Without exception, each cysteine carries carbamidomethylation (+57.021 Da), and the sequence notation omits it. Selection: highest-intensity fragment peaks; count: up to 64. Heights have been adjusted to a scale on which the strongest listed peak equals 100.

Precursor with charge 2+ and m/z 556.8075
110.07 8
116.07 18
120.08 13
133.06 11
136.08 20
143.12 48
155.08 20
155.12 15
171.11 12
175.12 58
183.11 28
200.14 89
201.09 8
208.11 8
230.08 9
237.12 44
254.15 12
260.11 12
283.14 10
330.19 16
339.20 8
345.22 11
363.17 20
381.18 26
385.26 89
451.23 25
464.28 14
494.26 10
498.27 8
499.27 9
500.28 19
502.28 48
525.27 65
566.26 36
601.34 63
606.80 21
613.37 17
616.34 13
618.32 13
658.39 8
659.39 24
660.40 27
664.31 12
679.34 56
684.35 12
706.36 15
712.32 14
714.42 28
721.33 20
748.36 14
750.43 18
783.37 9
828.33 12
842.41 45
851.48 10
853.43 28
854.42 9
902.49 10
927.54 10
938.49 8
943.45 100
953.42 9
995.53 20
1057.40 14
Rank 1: [Gln->pyro-Glu]-QVSTLVNNVR, 0.99
Elemental formula: C47H81N15O16; Theoretical neutral mass: 1111.5986 Da; Share of listed intensity explained: 19%; Cleavages seen: 5 of 9; From protein: Abasic site processing protein (Rv3226c, O05872); Organism: Mycobacterium tuberculosis; Measured neutral mass: 1111.600 Da
Ions assigned: 175.12: y1; 183.11: a2; 381.18: b4-H2O; 494.26: b5-H2O; 502.28: y4; 601.34: y5; 714.42: y6; 902.49: y8; 938.49: b9
Probable co-eluting peptide: NINDGCGSTHLDPLR, charge 3, m/z 556.93; its peaks: 385.26: y3; 500.28: y4; 613.37: y5; 750.43: y6; 995.53: y9

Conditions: Sample organism: Mycobacterium tuberculosis H37Rv. Protein cleavage by trypsin. MS instrument: Orbitrap Eclipse.